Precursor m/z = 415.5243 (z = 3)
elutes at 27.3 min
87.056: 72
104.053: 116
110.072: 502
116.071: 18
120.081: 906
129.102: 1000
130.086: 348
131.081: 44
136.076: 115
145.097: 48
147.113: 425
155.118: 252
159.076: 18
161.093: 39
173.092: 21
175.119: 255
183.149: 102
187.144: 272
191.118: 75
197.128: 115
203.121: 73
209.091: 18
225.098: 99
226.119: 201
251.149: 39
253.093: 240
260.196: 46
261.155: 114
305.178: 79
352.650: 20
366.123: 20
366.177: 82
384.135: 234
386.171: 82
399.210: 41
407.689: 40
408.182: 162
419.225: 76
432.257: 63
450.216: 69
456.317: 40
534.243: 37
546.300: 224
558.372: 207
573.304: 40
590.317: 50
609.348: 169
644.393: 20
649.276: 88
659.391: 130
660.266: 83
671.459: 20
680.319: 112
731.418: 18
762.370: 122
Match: VMDHLDDGTNK
Confidence: 99%
Other possibilities: nothing close
Molecular formula: C50H81N15O20S
Theoretical neutral mass: 1243.5503 Da
Precursor mass error: +0.6 ppm
Explained intensity: 43%
Bonds covered: 7 of 10
Precursor neutral mass: 1243.551 Da
Order not fixed by the main ion series: V1-D3, G8-T9
Peak labels:
87.056  imm N
104.053  imm M
110.072  imm H
129.102  y1-H2O
130.086  y1-NH3
131.081  y2++
147.113  y1
173.092  y3-NH3++
203.121  a2
261.155  y2
366.177  internal DHL
384.135  internal MDH
419.225  y4
450.216  y8++
534.243  y5
649.276  y6
762.370  y7

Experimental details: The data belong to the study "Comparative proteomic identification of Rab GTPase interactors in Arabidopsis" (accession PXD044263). The sample under study is from Arabidopsis thaliana. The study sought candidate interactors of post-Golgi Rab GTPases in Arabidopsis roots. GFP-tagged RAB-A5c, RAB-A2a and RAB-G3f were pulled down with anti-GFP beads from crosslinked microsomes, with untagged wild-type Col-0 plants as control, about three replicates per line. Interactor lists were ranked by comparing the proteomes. The sample: strain: Col-0; material: roots; treatment: naphthyl acetic acid; dose: 5 µM; time: 3 days after treatment (17 days growth); medium: 0.3x Murashige and Skoog, 1% sucrose, liquid; extract: anti-GFP co-immunoprecipitation of crosslinked microsomes. Digest: trypsin. For these measurements the instrument was Q Exactive.